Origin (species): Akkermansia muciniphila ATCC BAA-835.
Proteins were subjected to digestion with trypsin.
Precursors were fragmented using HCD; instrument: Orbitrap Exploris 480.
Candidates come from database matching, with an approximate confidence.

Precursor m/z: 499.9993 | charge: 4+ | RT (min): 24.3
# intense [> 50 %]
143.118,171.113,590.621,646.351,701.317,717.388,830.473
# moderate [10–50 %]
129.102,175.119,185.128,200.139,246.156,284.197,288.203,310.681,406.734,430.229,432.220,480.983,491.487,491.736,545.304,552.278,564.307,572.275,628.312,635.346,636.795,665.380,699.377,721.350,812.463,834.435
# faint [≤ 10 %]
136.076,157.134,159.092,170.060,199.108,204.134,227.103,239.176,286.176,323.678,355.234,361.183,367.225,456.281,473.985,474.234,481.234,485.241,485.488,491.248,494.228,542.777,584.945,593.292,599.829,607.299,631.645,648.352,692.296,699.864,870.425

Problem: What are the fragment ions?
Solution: y1 = 175.119; y2 = 246.156; y8 2+ = 542.777; y9 2+ = 607.299; y11 2+ = 721.350; y11 3+ = 481.234; y13 3+ = 552.278; y14 3+ = 590.621; y15 3+ = 628.312; a2 = 200.139; Imm-W = 159.092

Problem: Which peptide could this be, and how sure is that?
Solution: NLDGRIDEMRVWHEAR
Estimated probability: 0.99
Probably mixed in: AVLATLADAR, charge 2, m/z 500.79; its peaks: b2 = 171.113; b3 = 284.197; b4 = 355.234; y3 = 361.183; y4 = 432.220; b5 = 456.281; y5 = 545.304; y6 = 646.351; y7 = 717.388; y8 = 830.473